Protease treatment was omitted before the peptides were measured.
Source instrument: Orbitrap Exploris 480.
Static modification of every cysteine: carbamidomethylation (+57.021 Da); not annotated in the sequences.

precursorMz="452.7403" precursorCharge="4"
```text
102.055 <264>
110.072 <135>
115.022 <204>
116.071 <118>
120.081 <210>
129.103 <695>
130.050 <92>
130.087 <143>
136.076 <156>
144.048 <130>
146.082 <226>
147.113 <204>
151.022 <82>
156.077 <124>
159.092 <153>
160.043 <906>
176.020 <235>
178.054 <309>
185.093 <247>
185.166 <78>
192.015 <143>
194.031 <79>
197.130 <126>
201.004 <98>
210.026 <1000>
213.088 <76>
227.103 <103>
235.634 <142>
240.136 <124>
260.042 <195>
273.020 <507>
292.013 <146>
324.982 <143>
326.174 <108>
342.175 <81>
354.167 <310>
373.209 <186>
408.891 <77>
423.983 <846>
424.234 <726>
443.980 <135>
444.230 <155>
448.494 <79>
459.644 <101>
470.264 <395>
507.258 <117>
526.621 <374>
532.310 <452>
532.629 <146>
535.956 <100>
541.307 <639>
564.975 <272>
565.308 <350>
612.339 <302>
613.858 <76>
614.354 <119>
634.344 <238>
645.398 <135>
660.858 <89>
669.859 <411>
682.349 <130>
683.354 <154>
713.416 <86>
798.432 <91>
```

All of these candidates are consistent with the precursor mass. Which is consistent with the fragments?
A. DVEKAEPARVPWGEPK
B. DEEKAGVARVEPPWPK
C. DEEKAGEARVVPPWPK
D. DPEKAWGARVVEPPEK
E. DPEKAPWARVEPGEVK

D
Matched b and y ion counts: 3 for A, 2 for B, 2 for C, 11 for D and 7 for E.

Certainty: 0.99
Peak identities: 147.113 y1, 373.209 y3, 470.264 y4, 235.634 y4^2+, 541.307 y10^2+, 634.344 y11^2+, 669.859 y12^2+, 798.432 y14^2+, 532.629 y14^3+, 564.975 y15^3+, 423.983 y15^4+, 213.088 b2, 129.103 y1-H2O, 130.087 y1-NH3, 660.858 y12-H2O^2+, 227.103 b4-NH3^2+, 185.093 a2, 326.174 int(VEP), 102.055 imm(E), 159.092 imm(W), 424.234 y15^4+ M+1, 565.308 y15^3+ M+1